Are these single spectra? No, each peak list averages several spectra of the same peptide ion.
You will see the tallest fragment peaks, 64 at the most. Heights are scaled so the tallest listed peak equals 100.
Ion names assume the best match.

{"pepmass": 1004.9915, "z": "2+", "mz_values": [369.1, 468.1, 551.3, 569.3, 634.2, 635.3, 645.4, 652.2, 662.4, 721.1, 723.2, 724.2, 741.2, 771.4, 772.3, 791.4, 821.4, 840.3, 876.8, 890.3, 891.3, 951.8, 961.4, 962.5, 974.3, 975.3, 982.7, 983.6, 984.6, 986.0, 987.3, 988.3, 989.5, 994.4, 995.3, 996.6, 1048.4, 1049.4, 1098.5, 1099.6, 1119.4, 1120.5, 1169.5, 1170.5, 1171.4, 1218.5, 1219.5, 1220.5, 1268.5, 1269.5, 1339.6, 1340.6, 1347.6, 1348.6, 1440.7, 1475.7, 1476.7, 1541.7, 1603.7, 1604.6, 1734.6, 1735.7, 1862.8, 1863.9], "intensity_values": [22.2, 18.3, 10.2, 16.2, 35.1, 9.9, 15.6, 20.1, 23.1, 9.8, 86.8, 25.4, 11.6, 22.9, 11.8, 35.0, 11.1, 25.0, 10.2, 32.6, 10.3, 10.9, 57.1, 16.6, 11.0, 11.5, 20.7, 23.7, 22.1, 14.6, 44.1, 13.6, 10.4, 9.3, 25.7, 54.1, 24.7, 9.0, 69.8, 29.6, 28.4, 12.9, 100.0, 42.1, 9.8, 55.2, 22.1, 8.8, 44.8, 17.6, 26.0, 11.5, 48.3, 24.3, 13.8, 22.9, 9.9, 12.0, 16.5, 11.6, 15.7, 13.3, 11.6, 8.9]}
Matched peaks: 662.4 -> y(5), 791.4 -> y(6) +E, 890.3 -> y(7) +V, 961.4 -> y(8) +A, 1098.5 -> y(9) +H, 1169.5 -> y(10) +A, 1268.5 -> y(11) +V, 1339.6 -> y(12) +A, 1440.7 -> y(13) +T, 1541.7 -> y(14) +T, 771.4 -> y(14)^2+, 821.4 -> y(15)^2+ +V, 369.1 -> b(3) +Q(-17.03)EQ, 468.1 -> b(4) +V, 569.3 -> b(5) +T, 741.2 -> b(7) +TA, 840.3 -> b(8) +V, 1048.4 -> b(10) +AH, 1119.4 -> b(11) +A, 1218.5 -> b(12) +V, 1347.6 -> b(13) +E, 1475.7 -> b(14) +Q, 1603.7 -> b(15) +Q, 1734.6 -> b(16) +M, 1862.8 -> b(17) +Q, 652.2 -> b(6)-H2O, 723.2 -> b(7)-H2O, 551.3 -> b(5)-H2O or b(11)-H2O^2+, 891.3 -> y(7) M+1, 962.5 -> y(8) M+1, 1049.4 -> b(10) M+1, 1099.6 -> y(9) M+1, 1120.5 -> b(11) M+1, 1170.5 -> y(10) M+1, 1219.5 -> b(12) M+1, 1269.5 -> y(11) M+1, 1340.6 -> y(12) M+1, 1348.6 -> b(13) M+1, 1476.7 -> b(14) M+1, 1604.6 -> b(15) M+1, 1735.7 -> b(16) M+1, 1863.9 -> b(17) M+1
Candidate peptides:
  Q(-17.03)EQVTTAVAHAVEQQMQK - 99%
Calculated monoisotopic mass: 2007.9684 Da
Bond coverage: 15 of 17
Order not fixed by the main ion series: Q1-Q3

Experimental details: Species of origin: Rattus norvegicus. Tandem mass spectra were obtained by CID. Fragment masses are of low resolution, good to about 0.5 m/z.